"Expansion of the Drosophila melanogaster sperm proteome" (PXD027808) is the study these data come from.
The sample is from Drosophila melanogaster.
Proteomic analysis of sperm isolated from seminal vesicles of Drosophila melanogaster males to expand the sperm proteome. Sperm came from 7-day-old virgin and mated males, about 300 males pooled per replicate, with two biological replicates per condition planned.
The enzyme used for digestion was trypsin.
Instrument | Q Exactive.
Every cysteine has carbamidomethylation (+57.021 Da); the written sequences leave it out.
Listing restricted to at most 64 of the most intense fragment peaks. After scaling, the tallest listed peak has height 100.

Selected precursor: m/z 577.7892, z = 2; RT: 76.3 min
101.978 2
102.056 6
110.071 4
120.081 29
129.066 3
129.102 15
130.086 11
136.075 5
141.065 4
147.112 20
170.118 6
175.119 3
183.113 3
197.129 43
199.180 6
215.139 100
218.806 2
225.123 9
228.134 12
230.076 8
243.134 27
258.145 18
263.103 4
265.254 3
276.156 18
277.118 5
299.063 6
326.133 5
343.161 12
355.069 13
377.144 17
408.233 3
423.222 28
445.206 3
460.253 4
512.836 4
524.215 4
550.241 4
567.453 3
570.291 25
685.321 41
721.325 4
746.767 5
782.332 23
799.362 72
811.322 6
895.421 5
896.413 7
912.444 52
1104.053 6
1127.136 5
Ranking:
* ELLNDFFEK [99%]
Modifications: none; Matched intensity: 78%; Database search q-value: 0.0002; From protein: Dynein-1, subspecies f (Dhc98D, Q9VAV5); Residues: 2818-2826; Measured neutral mass: 1153.564 Da
Peak assignments:
101.978 2 none
102.056 6 a1
110.071 4 none
120.081 29 immonium F
129.066 3 none
129.102 15 y1-18
130.086 11 y1-17
136.075 5 none
141.065 4 none
147.112 20 y1
170.118 6 none
175.119 3 none
183.113 3 none
197.129 43 none
199.180 6 none
215.139 100 a2
218.806 2 none
225.123 9 b2-18
228.134 12 int LN
230.076 8 int ND
243.134 27 b2
258.145 18 y2-18
263.103 4 int DF
265.254 3 none
276.156 18 y2
277.118 5 int FE
299.063 6 none
326.133 5 none
343.161 12 y5^2
355.069 13 none
377.144 17 int NDF
408.233 3 none
423.222 28 y3
445.206 3 none
460.253 4 none
512.836 4 none
524.215 4 int NDFF
550.241 4 none
567.453 3 none
570.291 25 y4
685.321 41 y5
721.325 4 none
746.767 5 none
782.332 23 y6-17
799.362 72 y6
811.322 6 none
895.421 5 y7-17
896.413 7 none
912.444 52 y7
1104.053 6 none
1127.136 5 none